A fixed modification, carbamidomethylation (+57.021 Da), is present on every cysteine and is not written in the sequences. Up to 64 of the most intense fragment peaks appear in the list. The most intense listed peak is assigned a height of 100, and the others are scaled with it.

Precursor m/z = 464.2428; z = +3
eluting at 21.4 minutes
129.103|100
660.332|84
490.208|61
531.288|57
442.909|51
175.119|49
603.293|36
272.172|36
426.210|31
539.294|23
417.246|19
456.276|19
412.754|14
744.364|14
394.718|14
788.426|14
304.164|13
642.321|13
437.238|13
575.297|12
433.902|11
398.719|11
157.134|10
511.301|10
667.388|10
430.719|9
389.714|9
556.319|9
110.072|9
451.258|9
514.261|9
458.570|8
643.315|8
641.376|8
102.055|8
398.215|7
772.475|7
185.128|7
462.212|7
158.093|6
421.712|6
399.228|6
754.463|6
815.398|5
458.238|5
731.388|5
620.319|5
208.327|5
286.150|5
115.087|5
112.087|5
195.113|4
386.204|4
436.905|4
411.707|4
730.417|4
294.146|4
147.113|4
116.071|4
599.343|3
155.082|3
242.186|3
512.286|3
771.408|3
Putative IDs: {"M[+15.9949]RGEIKENLER": 0.99}
Modifications: oxidation on M1 | Molecular formula: C56H99N19O20S | Intensity explained: 61% | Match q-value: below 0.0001
Marked peaks:
  102.06 immonium E
  112.09 immonium R-NH3
  158.09 y1-NH3
  175.12 y1
  242.19 int(IK)
  286.15 y2-H2O
  304.16 y2
  386.20 y6-NH3++
  394.72 y6++
  417.25 y3
  421.71 b7-H2O++
  426.21 b4-CH4SO
  430.72 b7++
  442.91 prec-CH4SO+++
  451.26 y7++
  458.24 prec-H2O+++
  458.57 prec-NH3+++
  462.21 a4
  490.21 b4
  514.26 y4-NH3
  531.29 y4
  539.29 b5-CH4SO
  575.30 a5
  603.29 b5
  642.32 y5-H2O
  660.33 y5
  667.39 b6-CH4SO
  731.39 b6
  788.43 y6

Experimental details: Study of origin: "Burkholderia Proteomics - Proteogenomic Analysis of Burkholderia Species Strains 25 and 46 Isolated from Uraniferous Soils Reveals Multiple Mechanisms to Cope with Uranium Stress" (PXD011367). This sample is of Burkholderia sp. H5.7(2011) origin. Conditions of this sample: strain: SRS-46; genome: SAMN08567954; material: cells; treatment: untreated (no uranium); dose: 0 µM uranium; time: 1 day; medium: 4 M medium with 0.04% yeast extract. Peptides were produced with trypsin as the protease. Data acquired on Q Exactive.